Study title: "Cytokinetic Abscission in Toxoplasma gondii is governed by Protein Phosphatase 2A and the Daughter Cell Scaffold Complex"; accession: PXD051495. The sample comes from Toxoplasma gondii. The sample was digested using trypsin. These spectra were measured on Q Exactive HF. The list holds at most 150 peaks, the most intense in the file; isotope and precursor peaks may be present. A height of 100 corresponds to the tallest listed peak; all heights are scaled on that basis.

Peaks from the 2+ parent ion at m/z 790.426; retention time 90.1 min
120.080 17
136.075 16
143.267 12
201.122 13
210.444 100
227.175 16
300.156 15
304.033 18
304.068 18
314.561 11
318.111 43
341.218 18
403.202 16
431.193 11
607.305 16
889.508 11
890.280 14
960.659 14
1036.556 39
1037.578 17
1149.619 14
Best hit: MADLLFDSNLTLVK (90%)
Modifications: none
Molecular formula: C71H118N16O22S
Calculated monoisotopic mass: 1578.8327 Da
Share of listed intensity explained: 34%
Cleavages seen: 4 of 13
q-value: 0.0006
Protein match: Dense granule protein DG32 (TGME49_297880, A0A125YME4)
Location: 168-181
Residues whose order the peaks leave open: M1-D3, D7-K14
Interpreted peaks: immonium F 120.080; internal-ADL 300.156; b3 318.111; a4 403.202; b4 431.193; y8 889.508; y9 1036.556